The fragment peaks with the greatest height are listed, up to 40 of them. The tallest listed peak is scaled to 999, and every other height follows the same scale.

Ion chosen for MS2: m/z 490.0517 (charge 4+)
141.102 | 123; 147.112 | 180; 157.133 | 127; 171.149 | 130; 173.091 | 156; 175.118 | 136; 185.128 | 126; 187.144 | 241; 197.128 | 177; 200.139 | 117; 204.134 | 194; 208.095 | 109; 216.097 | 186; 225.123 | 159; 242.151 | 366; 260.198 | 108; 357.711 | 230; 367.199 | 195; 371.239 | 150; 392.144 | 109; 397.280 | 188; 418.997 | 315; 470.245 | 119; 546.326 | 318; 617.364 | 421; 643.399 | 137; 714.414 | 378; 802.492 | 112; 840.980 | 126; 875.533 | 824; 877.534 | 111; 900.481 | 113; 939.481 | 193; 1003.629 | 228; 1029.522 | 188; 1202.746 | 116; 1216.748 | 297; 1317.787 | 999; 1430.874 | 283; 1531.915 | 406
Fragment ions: 1317.787 y11; 875.533 y7; 1531.915 y13; 242.151 b2; 1216.748 y10; 1430.874 y12; 1003.629 y8; 367.199 y3; 204.134 y2; 216.097 int. TN; 147.112 y1; 225.123 b2-NH3; 173.091 int. AT; 157.133 int. LA-CO; 185.128 int. LA; 877.534 b15(2+)
Interpretation: LQLATITNVKPK(cam)ILYGK - medium, 70%; alternatively other - very low, 30%

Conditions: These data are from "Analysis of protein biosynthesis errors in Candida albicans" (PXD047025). Sampled organism(s): Candida albicans. Conditions of this sample: strain: T0; genotype: wild type; material: cells; medium: YPD; time: exponential phase (OD 1.0-1.5). The proteins had been digested by trypsin. Run on Q Exactive.